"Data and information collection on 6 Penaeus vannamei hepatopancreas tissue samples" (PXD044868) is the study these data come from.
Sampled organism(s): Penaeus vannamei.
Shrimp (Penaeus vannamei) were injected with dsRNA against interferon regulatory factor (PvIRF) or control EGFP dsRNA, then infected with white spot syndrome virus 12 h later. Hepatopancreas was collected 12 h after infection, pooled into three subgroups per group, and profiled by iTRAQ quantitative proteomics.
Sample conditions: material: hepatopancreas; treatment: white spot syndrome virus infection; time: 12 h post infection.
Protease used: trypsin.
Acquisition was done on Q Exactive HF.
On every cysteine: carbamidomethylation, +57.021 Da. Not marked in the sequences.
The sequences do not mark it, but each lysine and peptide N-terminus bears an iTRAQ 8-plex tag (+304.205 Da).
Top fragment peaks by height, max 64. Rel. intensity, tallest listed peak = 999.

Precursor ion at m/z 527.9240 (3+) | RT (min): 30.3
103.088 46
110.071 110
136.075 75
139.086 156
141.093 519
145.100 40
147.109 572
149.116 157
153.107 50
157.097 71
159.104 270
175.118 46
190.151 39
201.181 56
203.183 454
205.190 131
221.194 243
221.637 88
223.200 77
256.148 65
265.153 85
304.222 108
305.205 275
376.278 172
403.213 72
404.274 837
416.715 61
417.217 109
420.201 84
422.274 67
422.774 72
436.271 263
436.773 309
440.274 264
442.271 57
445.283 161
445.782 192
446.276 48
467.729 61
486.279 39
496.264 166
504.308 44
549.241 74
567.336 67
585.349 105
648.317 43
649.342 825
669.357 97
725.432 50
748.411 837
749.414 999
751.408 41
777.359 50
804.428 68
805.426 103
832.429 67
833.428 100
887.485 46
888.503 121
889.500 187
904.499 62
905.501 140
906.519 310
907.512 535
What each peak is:
175.118 → y1
420.201 → y4
549.241 → y5
648.317 → y6
777.359 → y7
442.271 → b1
221.637 → b1^2
265.153 → b2^2
805.426 → b4
403.213 → b4^2
467.729 → b5^2
256.148 → b2-18^2
110.071 → immonium H
Interpretation: HSFEEVEGMGR
Confidence: fairly high, 90%
Mods: only the fixed ones; Precursor error: -3.7 ppm; Explained intensity: 8%; Bond coverage: 7 of 10; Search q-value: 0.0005; Protein's organism: Penaeus vannamei